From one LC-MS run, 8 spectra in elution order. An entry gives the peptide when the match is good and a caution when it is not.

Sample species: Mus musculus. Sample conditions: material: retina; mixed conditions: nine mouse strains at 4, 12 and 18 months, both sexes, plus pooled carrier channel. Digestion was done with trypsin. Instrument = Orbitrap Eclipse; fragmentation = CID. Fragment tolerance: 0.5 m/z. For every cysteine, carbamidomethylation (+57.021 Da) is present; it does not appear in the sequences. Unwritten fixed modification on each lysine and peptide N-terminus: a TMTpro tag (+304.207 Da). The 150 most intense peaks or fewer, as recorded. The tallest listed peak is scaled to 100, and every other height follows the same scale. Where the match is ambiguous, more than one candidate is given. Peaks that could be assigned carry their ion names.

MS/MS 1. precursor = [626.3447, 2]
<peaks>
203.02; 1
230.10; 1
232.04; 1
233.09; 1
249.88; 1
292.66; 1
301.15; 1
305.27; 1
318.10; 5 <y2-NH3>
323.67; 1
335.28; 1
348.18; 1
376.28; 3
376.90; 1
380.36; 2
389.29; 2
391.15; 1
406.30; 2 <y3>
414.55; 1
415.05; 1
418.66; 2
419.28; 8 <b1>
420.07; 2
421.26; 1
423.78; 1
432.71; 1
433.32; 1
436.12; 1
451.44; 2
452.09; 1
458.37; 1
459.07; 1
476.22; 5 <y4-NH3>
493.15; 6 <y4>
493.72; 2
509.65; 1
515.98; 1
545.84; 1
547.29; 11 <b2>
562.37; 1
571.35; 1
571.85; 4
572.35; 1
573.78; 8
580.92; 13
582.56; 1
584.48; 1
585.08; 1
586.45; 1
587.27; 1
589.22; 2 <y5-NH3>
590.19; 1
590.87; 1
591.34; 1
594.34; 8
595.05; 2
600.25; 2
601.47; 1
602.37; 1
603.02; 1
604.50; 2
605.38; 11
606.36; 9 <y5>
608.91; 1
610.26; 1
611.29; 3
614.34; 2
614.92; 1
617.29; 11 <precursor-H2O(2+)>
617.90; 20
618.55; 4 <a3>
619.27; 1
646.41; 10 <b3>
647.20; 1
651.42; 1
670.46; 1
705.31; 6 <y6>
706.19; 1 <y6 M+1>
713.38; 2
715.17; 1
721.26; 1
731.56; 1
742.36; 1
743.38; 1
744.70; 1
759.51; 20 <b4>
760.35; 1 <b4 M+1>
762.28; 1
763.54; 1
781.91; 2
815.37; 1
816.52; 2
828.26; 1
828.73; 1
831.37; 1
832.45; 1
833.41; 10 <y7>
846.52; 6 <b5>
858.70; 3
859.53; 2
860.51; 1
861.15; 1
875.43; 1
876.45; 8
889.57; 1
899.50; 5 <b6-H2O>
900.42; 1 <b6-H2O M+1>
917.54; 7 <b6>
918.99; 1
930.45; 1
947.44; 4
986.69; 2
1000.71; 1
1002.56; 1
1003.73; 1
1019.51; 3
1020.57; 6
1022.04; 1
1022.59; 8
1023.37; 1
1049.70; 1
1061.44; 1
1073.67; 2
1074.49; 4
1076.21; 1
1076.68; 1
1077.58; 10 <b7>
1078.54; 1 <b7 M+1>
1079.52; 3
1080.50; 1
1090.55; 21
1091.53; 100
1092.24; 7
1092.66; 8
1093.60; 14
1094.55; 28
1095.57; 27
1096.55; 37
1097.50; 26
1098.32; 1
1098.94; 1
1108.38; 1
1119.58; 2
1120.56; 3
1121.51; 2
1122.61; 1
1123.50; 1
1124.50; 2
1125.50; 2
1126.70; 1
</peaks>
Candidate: NQVISACR, 99%

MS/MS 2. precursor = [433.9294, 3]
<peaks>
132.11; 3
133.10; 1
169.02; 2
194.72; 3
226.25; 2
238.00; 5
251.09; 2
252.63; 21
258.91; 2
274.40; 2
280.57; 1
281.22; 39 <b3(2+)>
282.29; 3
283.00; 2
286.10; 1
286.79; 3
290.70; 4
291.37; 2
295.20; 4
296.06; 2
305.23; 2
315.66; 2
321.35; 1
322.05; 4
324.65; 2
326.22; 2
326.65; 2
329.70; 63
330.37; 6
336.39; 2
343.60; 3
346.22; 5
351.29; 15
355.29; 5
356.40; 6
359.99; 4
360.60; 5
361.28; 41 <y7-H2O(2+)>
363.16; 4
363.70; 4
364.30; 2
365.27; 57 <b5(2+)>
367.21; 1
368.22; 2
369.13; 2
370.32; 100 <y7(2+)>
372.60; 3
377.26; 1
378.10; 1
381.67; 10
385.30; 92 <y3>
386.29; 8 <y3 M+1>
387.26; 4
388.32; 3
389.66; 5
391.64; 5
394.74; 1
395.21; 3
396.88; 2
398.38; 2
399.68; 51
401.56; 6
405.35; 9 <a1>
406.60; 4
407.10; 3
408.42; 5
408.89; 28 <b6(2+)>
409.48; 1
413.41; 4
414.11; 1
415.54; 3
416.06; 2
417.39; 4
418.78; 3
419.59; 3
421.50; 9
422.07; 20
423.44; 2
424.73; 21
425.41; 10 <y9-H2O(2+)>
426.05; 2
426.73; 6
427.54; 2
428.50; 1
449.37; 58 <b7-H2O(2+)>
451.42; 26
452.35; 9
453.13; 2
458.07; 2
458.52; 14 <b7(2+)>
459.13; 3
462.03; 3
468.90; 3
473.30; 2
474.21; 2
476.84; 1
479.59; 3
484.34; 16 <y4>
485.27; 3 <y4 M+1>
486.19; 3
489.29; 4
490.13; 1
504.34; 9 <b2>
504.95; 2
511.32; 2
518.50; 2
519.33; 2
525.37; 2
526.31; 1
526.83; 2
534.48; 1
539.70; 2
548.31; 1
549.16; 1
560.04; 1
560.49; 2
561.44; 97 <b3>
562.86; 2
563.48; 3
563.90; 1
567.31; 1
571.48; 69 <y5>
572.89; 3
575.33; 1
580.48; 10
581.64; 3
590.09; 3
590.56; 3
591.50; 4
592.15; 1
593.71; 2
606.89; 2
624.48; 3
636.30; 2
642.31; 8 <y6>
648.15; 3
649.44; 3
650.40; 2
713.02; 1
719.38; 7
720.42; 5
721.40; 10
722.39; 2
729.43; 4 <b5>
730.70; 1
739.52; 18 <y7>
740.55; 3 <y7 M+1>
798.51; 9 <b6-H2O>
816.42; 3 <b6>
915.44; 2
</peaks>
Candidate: QAGPASVPLR, 99%

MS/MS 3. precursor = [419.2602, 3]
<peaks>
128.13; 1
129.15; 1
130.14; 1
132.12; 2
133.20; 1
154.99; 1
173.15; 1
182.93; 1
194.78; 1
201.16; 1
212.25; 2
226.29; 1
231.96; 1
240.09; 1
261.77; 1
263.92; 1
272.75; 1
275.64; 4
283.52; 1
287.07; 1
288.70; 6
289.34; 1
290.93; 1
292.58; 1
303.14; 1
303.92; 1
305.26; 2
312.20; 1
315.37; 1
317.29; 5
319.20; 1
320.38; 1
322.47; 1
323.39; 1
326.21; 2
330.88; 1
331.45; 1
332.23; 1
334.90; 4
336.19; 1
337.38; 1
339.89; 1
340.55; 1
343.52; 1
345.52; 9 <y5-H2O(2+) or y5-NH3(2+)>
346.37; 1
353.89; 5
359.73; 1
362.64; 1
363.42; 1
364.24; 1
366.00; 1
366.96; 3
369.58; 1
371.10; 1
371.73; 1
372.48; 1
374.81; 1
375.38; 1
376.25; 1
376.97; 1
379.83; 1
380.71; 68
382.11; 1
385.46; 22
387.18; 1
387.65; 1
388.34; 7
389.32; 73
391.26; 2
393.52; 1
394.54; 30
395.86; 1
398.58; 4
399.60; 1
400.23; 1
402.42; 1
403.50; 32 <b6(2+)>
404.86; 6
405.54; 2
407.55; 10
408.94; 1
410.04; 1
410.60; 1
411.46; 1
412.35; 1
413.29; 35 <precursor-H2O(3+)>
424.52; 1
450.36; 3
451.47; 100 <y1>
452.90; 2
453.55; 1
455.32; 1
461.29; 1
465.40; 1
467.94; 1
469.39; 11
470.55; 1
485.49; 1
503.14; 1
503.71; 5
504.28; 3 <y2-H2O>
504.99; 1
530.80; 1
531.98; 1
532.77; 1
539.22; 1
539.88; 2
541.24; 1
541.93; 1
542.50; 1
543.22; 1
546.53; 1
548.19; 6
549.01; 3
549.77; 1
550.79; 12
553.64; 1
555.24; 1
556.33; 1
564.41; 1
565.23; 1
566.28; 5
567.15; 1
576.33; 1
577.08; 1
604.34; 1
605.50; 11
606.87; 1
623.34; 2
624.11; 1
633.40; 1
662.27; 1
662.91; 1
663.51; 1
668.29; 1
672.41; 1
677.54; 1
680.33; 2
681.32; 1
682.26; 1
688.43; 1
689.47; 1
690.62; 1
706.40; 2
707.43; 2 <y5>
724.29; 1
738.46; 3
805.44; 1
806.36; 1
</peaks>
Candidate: FPAGGAK, 55%

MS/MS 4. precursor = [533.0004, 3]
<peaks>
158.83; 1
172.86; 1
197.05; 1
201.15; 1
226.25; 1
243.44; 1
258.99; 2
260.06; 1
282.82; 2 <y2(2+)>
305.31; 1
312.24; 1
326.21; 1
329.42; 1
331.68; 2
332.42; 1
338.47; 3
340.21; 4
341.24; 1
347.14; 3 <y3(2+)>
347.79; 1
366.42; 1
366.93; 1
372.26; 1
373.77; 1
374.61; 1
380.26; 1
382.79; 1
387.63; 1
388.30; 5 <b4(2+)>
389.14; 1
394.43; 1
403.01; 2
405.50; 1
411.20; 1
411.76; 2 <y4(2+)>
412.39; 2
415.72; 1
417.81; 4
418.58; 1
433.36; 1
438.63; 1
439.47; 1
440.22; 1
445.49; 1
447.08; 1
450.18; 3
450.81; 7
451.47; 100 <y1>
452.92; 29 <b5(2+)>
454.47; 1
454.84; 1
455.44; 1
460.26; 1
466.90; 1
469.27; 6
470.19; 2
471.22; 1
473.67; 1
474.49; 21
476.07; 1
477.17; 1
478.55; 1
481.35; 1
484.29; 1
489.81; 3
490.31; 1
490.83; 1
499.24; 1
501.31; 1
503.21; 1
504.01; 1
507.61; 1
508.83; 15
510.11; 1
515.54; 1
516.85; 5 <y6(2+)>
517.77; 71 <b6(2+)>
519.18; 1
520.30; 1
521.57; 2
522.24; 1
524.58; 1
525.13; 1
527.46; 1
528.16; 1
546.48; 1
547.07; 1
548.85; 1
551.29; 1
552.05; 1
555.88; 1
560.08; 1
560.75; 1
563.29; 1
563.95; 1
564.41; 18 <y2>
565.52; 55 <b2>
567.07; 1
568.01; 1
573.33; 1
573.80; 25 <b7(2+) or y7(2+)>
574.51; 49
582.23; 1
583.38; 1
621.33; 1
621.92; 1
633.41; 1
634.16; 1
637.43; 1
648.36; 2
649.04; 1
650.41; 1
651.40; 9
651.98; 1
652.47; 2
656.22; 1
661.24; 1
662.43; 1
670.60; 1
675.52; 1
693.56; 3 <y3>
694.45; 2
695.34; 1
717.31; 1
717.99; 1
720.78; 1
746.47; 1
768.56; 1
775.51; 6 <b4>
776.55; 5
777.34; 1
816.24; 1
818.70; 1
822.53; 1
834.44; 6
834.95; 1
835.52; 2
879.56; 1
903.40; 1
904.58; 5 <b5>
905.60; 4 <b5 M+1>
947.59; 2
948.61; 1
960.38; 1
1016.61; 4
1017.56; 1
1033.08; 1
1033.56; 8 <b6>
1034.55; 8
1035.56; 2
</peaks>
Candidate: FIPLEELK, 99%

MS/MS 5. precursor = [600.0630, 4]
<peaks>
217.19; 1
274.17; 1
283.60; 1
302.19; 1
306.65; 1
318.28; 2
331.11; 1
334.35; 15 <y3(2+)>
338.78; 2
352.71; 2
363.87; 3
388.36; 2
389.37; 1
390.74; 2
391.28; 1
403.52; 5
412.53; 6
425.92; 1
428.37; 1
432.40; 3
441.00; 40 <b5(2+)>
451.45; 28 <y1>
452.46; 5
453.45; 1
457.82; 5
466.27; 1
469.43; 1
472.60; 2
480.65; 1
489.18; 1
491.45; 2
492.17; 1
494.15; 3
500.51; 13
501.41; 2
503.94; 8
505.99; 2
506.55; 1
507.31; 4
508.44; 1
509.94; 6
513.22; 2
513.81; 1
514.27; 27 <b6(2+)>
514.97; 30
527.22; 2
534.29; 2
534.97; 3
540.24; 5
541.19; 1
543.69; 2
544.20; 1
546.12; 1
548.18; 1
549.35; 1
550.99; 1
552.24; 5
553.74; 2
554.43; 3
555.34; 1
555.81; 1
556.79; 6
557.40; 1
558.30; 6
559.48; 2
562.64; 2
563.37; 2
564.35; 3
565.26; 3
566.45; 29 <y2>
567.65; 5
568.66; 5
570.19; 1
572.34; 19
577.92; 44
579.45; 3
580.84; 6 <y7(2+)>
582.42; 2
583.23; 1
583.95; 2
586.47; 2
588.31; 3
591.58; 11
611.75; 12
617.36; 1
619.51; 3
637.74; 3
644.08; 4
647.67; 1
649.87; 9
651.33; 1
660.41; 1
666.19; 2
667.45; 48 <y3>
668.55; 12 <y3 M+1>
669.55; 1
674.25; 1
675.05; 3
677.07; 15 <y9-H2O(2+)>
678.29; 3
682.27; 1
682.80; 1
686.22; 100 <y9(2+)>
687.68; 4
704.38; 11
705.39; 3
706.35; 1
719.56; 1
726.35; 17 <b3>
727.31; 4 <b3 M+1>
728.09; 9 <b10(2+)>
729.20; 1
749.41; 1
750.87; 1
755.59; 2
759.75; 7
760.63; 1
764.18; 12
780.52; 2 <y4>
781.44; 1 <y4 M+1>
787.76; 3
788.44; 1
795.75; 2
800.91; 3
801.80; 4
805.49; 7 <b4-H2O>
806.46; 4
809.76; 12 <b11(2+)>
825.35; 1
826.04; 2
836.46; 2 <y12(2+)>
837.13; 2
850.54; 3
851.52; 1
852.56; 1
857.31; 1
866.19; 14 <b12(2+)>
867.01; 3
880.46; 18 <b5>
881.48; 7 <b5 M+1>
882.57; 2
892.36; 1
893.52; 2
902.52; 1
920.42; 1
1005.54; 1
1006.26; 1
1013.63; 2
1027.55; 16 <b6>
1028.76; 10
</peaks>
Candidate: FCNPGFPIGCYITDK, 99%

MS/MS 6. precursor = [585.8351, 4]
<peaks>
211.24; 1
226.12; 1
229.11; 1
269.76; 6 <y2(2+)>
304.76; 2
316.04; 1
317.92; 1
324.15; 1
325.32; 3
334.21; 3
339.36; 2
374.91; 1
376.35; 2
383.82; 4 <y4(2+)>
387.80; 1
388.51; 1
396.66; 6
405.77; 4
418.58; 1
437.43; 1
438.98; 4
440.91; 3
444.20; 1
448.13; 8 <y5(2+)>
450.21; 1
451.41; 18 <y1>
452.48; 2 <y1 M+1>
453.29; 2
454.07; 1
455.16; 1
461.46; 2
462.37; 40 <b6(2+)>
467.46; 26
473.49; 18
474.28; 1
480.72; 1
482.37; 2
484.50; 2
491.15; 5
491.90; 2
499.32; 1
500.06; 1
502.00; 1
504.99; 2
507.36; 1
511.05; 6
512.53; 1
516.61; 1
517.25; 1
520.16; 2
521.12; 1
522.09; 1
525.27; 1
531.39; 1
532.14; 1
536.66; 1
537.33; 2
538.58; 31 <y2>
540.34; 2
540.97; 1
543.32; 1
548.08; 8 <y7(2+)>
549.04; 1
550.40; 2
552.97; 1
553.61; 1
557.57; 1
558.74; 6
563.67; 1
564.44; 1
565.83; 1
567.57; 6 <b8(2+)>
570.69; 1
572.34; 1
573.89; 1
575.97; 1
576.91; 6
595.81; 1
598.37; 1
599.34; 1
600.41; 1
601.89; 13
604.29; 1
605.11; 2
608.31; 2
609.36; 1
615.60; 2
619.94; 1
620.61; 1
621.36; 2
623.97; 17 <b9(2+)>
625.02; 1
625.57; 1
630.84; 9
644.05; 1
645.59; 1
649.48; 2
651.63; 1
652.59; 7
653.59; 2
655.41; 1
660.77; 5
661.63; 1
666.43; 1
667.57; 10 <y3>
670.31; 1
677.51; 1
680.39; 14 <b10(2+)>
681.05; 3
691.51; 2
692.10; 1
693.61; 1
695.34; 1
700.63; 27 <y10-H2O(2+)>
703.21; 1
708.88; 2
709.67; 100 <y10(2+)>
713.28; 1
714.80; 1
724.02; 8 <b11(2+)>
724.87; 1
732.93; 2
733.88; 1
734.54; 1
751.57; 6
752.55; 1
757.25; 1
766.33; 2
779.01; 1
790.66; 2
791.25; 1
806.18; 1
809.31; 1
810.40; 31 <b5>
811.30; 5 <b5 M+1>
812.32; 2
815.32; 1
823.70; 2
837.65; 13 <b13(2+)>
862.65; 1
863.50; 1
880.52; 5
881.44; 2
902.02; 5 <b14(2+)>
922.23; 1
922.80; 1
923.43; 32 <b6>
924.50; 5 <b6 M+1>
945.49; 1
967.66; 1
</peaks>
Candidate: SDTSDIPLLLSQVESK, 99%

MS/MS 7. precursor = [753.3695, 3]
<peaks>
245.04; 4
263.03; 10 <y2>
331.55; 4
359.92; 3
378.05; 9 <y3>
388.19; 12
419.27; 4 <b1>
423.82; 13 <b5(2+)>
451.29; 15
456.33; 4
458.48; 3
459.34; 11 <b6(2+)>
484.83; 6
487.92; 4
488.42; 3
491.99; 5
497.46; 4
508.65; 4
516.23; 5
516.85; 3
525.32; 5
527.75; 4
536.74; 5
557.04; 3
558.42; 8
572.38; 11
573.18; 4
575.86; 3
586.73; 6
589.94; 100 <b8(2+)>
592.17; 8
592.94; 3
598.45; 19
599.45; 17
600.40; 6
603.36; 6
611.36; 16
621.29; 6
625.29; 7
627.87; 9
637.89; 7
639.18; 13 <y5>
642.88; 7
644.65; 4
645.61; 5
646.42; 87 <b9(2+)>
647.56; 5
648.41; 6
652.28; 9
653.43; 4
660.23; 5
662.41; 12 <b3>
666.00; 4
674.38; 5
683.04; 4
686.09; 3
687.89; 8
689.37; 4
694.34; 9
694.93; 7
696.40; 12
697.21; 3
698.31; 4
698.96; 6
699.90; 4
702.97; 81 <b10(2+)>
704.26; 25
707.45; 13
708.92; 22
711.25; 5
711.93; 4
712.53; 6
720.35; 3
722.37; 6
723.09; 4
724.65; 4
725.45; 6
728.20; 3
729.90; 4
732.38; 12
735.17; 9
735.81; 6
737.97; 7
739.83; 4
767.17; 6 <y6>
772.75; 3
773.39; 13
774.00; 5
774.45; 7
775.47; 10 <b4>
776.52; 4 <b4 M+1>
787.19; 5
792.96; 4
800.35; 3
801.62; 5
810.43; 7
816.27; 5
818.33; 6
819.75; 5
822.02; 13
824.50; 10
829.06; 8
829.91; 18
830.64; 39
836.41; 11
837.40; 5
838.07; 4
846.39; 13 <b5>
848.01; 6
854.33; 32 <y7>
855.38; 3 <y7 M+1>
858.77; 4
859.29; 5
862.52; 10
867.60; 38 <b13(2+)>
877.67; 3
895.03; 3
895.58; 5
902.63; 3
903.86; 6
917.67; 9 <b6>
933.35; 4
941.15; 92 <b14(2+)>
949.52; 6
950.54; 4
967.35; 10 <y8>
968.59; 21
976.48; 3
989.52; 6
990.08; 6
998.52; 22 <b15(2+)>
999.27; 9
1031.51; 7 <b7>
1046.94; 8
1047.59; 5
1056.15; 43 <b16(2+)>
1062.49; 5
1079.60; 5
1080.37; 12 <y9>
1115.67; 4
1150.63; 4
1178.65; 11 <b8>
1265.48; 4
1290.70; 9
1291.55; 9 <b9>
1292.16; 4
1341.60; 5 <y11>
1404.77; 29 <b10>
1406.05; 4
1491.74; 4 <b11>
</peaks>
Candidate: NENLAANFLLSQNFDDE, 90%

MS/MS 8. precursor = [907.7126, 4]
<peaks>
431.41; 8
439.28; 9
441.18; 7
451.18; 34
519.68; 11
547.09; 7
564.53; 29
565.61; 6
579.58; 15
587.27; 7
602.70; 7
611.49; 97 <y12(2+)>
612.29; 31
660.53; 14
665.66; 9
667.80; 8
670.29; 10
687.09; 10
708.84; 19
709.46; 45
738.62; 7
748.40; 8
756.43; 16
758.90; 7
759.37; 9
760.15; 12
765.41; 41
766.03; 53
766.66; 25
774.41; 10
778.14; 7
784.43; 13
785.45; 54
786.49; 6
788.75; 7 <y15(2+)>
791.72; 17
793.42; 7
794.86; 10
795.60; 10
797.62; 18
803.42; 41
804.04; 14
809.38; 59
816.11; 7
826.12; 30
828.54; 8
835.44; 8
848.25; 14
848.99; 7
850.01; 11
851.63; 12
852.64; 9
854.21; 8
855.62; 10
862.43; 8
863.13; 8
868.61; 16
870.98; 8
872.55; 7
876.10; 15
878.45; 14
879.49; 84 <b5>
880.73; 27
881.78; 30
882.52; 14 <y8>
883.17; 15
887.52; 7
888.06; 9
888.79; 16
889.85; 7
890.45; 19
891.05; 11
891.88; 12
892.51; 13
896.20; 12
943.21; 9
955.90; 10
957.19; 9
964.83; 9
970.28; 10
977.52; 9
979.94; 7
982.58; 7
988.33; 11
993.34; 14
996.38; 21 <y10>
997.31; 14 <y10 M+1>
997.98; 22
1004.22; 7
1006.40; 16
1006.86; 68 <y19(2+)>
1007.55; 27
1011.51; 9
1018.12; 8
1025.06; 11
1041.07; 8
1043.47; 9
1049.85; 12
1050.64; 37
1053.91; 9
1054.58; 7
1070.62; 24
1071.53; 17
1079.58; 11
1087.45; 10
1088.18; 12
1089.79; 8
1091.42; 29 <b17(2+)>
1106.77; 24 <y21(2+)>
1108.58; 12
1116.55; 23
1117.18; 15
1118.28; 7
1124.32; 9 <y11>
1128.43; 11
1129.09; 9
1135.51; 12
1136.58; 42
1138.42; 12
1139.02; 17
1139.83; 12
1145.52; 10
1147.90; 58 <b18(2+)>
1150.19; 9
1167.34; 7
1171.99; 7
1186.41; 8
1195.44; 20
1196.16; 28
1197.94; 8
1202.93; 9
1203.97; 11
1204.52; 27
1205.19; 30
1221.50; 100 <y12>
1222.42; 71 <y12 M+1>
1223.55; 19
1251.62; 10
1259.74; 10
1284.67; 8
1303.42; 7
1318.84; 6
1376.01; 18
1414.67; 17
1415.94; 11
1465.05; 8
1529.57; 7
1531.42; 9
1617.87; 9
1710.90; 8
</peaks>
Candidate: TICTVPIIDVISGNTYEIIPQGGGDEDGYAR, 90%